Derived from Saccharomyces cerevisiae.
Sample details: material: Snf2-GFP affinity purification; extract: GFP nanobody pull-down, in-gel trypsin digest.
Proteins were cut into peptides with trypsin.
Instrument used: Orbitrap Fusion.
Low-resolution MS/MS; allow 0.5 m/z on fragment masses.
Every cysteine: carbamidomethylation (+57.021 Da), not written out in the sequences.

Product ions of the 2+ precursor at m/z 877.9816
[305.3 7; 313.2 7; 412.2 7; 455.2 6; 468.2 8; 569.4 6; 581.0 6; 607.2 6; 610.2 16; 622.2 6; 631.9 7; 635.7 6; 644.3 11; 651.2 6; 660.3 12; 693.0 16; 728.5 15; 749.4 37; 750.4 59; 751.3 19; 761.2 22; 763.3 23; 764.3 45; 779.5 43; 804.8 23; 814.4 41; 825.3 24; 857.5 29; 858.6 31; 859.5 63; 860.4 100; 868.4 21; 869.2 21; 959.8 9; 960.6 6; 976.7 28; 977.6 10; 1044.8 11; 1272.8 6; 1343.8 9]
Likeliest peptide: IAQVANNHKPLTYTGK
ID confidence: confident, 99%
Other contenders: n/a
Chemical formula: C78H127N23O23
Monoisotopic mass: 1753.9475 Da
Backbone bonds with an ion: 7 of 15
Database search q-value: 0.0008
Protein: Small ribosomal subunit protein bS1m (MRP51, Q02950)
Protein positions: 12-27
Taxon: Saccharomyces cerevisiae
Precursor neutral mass: 1753.949 Da
Stretches of unproven order: I1-Q3, H8-K9, P10-T12, T14-K16
Explained peaks:
305.3  y3
468.2  y4
779.5  y7
1044.8  y9
1272.8  y11
1343.8  y12
313.2  b3
412.2  b4
976.7  b9
959.8  b9-NH3
455.2  a5
869.2  precursor-H2O^2
977.6  b9 iso1